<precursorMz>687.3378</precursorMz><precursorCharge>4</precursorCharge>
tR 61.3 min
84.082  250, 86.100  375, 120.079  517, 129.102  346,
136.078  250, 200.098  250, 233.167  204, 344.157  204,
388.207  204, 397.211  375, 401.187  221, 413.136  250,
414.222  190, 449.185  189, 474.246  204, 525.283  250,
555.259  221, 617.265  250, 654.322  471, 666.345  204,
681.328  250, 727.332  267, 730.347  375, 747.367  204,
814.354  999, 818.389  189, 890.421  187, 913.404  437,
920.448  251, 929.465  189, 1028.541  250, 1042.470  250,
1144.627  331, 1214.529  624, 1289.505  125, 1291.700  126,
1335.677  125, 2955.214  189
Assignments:
| m/z | ion |
|---|---|
| 397.21 | y3 |
| 654.32 | y5 |
| 814.35 | y6 |
| 913.40 | y7 |
| 1042.47 | y8 |
| 1214.53 | y10 |
| 747.37 | b7 |
| 818.39 | b8 |
| 1144.63 | b11 |
| 1291.70 | b12 |
| 129.10 | y1-18 |
| 617.27 | b6-17 |
| 730.35 | b7-17 |
| 84.08 | immonium K-17 |
| 120.08 | immonium F |
| 136.08 | immonium Y |
Proposed sequence: VYANEGIAQVVFLQGDEVC[+57.0215]EQSYK (highly likely, 90%)
Calculated mass: 2745.2956 Da
Precursor error: +9.6 ppm
Share of listed intensity explained: 56%
From protein: dCTP deaminase (dcd, Q9ZKD0)
Residues: 146-169
Taxon: Helicobacter pylori
Order not fixed by the main ion series: V1-I7, Q9-V11, L13-Q14, G15-D16, E20-Q21, S22-K24

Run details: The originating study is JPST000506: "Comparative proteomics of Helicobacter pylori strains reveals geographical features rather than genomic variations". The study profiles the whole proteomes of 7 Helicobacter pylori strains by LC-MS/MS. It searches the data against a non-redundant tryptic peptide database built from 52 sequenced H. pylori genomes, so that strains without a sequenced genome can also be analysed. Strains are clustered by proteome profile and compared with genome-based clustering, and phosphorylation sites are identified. Experimental condition: organism: Helicobacter pylori. Proteolysis was carried out with trypsin.